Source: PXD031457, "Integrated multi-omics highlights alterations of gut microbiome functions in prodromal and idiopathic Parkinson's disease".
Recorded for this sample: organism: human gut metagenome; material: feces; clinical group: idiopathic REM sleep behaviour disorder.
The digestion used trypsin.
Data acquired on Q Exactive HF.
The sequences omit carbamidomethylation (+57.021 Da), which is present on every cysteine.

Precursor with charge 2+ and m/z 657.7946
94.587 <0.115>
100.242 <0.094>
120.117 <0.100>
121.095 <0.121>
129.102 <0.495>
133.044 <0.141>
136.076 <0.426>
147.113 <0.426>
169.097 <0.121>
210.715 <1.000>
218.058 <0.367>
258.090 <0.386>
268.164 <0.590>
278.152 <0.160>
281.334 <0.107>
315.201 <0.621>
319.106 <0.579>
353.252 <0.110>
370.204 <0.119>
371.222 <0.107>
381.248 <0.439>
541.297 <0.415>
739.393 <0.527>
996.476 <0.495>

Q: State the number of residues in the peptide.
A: The peptide is 12 residues long.

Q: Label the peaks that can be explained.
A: 129.102 = y1-H2O | 133.044 = a1 | 147.113 = y1 | 169.097 = internal PA | 218.058 = b2 | 258.090 = internal PC | 315.201 = y3 | 319.106 = b3 | 370.204 = y7++ | 541.297 = y5 | 739.393 = y7 | 996.476 = y9

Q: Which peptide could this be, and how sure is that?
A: CGTPCPTPEPAK
Confidence: 99%

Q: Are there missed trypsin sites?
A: Zero missed sites.

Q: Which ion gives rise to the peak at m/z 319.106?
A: The ion observed at m/z 319.106 is b3. It represents the first 3 residues (CGT), charge 1+.

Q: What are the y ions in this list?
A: y1, y3, y5, y7 and y9.